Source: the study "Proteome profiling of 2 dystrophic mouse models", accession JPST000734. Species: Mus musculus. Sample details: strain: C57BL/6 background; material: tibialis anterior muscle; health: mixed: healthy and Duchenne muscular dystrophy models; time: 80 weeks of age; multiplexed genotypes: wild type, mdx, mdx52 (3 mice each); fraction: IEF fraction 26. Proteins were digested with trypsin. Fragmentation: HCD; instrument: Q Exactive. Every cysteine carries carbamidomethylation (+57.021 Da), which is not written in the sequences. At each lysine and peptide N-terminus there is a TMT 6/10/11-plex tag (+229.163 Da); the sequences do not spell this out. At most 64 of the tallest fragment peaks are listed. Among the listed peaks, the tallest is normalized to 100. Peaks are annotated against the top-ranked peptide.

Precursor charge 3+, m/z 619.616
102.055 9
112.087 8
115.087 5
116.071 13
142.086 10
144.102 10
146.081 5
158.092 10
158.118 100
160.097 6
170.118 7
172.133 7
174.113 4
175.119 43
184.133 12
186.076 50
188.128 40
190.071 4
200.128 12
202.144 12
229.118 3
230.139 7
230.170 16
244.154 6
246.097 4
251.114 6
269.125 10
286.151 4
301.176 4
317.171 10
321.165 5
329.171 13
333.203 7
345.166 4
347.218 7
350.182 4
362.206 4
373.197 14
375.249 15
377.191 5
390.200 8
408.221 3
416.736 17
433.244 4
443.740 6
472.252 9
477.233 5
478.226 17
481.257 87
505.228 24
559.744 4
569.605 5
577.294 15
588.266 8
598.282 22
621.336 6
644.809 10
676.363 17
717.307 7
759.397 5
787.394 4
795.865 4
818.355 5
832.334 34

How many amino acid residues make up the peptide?
13 residues long.

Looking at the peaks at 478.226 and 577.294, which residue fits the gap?
With a residue mass of 99.068, valine (V) matches the gap of 99.068.

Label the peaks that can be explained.
175.119 [y1] | 478.226 [y4] | 577.294 [y5] | 676.363 [y6] | 416.736 [y7++] | 481.257 [y8++] | 390.200 [b1] | 505.228 [b2] | 158.092 [y1-NH3] | 286.151 [y2-H2O] | 408.221 [y7-NH3++] | 472.252 [y8-H2O++] | 588.266 [b3-CH4SO] | 717.307 [b4-CH4SO] | 832.334 [b5-CH4SO] | 362.206 [a1] | 477.233 [a2] | 598.282 [p-CH4SO+++] | 102.055 [E immonium] | 112.087 [R-NH3 immonium] | 230.170 [intact tag]

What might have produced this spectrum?
CDM[Oxidation]EDERVVSSER
Probability correct: 0.99

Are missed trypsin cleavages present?
Missed sites: 1, after R7.

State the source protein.
Ras-related protein Rab-3A (Rab3a, P63011), residues 137 to 149.

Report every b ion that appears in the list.
b1 and b2.

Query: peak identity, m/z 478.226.
Ion: y4. m/z: 478.226. Corresponds to the last 4 residues (SSER), charge 1+.